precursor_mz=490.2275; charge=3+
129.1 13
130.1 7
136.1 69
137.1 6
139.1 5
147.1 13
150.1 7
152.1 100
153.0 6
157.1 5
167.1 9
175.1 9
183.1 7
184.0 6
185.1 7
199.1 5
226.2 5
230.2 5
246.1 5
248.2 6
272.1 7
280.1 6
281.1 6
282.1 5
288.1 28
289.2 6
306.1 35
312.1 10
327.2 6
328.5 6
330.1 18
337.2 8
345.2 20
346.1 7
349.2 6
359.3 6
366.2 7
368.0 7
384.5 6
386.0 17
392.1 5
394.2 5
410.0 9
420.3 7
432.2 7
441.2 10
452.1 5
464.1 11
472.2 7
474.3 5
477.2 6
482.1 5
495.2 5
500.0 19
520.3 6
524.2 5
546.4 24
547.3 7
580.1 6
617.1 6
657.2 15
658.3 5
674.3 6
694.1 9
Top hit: GGS[Phospho]PLTTTQGGSPTK
Reliability: possible, 50%
Close rivals: GGSPLTT[Phospho]TQGGSPTK [unlikely, 20%]; GGSPLTTT[Phospho]QGGSPTK [unlikely, 15%]; GGSPLT[Phospho]TTQGGSPTK [unlikely, 10%]
Peak labels under the best match: y6 = 546.4, y3 = 345.2, y14-H3PO4^2 or y7-NH3 = 657.2, y1-H2O = 129.1, y1 = 147.1, a5 = 464.1, b7 = 694.1, y6+i = 547.3, y4 = 432.2, y2 = 248.2, y7 = 674.3, b6-H3PO4 = 495.2, b5-H3PO4 = 394.2

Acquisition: Species: Mus musculus. Instrument | Orbitrap Fusion Lumos. Fragments were measured at unit resolution, so match them within 0.5 m/z.